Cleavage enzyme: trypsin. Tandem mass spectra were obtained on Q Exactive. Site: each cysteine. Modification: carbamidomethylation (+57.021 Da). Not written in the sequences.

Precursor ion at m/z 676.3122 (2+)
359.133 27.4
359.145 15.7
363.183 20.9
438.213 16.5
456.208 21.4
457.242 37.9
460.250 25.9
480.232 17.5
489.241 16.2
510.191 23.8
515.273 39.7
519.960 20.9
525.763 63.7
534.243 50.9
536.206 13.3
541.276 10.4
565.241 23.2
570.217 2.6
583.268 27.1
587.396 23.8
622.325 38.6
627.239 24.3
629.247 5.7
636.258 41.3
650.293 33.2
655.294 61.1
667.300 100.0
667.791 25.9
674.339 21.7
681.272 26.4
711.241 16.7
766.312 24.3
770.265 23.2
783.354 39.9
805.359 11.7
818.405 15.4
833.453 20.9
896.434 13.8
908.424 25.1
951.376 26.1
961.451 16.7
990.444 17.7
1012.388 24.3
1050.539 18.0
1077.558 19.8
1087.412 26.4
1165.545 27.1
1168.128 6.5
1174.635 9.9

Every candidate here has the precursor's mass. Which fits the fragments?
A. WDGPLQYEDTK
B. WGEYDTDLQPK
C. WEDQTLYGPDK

Which one? A, WDGPLQYEDTK.

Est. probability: 0.99
Peak identities:
b3: 359.133
y3: 363.183
y9++: 525.763
y10++: 583.268
y5: 655.294
prec-H2O++: 667.300
prec-NH3++: 667.791
y6-NH3: 766.312
y6: 783.354
y7: 896.434
y10: 1165.545